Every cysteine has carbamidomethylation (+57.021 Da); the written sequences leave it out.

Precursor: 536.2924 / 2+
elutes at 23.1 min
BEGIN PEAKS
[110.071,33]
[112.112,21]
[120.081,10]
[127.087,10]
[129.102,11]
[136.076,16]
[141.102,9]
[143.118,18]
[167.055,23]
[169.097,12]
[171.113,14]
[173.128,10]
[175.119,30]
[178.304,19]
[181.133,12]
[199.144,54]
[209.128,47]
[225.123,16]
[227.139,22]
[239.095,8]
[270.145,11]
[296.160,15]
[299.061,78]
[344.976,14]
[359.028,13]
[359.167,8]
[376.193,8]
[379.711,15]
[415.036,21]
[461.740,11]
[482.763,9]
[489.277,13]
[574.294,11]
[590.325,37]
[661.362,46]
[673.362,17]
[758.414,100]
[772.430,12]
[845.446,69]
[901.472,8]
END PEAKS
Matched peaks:
y1 +R	175.12
y5	574.29
y6 +V	673.36
y7 +V	772.43
y8 +E	901.47
b2 +GL	171.11
a2	143.12
Peptide candidates:
* GLEVVQEAAR, very likely
Mods: none; Chemical formula: C45H78N14O16; Theoretical neutral mass: 1070.5720 Da; Bond coverage: 5 of 9; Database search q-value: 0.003; Organism: Scylla paramamosain

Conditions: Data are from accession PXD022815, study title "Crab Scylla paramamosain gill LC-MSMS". Taxon: Scylla paramamosain. The digestion used trypsin. Instrument used: Orbitrap Fusion Lumos. Fragmentation used: HCD.